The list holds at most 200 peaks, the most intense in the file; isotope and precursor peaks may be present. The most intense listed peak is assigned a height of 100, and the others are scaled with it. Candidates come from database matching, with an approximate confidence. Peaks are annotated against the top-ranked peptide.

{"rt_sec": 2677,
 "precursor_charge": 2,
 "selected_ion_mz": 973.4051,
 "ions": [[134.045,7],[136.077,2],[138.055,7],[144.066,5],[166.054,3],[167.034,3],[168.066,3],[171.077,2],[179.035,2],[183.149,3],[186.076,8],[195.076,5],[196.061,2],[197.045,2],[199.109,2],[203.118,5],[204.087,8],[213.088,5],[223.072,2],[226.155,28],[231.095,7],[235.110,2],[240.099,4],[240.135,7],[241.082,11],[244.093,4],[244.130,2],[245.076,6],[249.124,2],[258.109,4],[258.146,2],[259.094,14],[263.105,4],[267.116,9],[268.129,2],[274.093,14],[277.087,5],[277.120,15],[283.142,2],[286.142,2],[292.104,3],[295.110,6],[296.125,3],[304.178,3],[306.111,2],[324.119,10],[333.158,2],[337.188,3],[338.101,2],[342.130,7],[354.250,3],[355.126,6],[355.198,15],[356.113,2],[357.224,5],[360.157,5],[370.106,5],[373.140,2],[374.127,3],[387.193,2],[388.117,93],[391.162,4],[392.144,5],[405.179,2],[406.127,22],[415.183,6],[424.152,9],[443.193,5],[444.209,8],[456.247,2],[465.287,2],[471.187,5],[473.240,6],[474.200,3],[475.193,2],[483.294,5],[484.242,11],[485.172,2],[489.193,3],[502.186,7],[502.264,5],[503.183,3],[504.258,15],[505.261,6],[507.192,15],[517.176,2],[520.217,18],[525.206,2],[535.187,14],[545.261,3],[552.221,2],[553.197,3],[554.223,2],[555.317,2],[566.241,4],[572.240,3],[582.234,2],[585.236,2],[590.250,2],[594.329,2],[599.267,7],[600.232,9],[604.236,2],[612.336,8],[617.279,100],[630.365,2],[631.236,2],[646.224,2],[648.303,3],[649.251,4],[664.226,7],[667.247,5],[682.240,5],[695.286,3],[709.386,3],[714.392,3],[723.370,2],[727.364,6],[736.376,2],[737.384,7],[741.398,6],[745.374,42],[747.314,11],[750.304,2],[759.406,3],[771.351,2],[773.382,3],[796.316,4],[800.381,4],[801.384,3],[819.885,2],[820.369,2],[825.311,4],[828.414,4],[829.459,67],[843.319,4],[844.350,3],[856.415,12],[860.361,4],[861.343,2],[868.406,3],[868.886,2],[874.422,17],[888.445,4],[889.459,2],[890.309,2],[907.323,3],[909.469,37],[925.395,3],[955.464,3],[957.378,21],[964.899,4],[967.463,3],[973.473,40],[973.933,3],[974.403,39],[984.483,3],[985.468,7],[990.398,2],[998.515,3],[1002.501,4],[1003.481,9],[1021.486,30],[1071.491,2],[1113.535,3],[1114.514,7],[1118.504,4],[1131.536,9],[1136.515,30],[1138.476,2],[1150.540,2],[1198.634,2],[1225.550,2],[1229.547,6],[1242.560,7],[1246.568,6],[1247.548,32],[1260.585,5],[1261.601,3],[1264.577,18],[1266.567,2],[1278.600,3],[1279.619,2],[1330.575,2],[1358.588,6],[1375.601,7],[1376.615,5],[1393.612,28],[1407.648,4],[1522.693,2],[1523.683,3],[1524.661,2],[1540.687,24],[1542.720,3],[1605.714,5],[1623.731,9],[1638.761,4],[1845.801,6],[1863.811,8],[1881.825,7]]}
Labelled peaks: 134.045 [y1 +D], 617.279 [y5], 745.374 [y6 +K], 874.422 [y7 +E], 1021.486 [y8 +F], 1136.515 [y9 +D], 1264.577 [y10 +Q], 1393.612 [y11 +E], 1540.687 [y12 +F], 259.094 [b2 +EE], 406.127 [b3 +M[Oxidation]], 553.197 [b4 +F], 682.240 [b5 +E], 245.076 [y2-H2O], 599.267 [y5-H2O], 727.364 [y6-H2O], 856.415 [y7-H2O], 1003.481 [y8-H2O], 1118.504 [y9-H2O], 1246.568 [y10-H2O], 1247.548 [y10-NH3], 1375.601 [y11-H2O], 1522.693 [y12-H2O], 1623.731 [y13-CH4SO], 241.082 [b2-H2O], 342.130 [b3-CH4SO], 388.117 [b3-H2O], 535.187 [b4-H2O], 664.226 [b5-H2O], 907.323 [b7-H2O], 231.095 [a2], 525.206 [a4], 964.899 [prec-NH3(2+)], 226.155 [int KP], 235.110 [int DF-CO], 240.099 [int EQ-H2O], 240.135 [int EK-H2O], 244.093 [int QD], 249.124 [int FE-CO], 258.109 [int EQ], 258.146 [int EK], 263.105 [int DF], 267.116 [int M[Oxidation]F-CO], 277.087 [int EM[Oxidation]], 277.120 [int FE], 295.110 [int M[Oxidation]F], 337.188 [int EKP-H2O], 354.250 [int KPK], 355.198 [int EKP], 391.162 [int QDF], 392.144 [int DFE], 405.179 [int FEQ], 424.152 [int EM[Oxidation]F], 483.294 [int EKPK], 484.242 [int PKEE], 502.264 [int FEKP], 1376.615 [y11-H2O M+1]
Best candidate: EEM[Oxidation]FEQDFEKPKEED
Probability: 0.99
Calculated monoisotopic mass: 1944.7935 Da
Error: +1.1 ppm
Bonds covered: 10 of 14
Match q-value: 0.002
Protein: Enamelin (ENAM, Q9NRM1)
Protein positions: 217-231
Measured neutral mass: 1944.796 Da
Order taken from the database: P11-E14

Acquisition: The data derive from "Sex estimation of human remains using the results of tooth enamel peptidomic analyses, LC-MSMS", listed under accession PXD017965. Organism(s): Homo sapiens. Experimental condition: material: tooth enamel (archaeological remains). Digestion protocol: none (no protease). Source instrument: Q Exactive.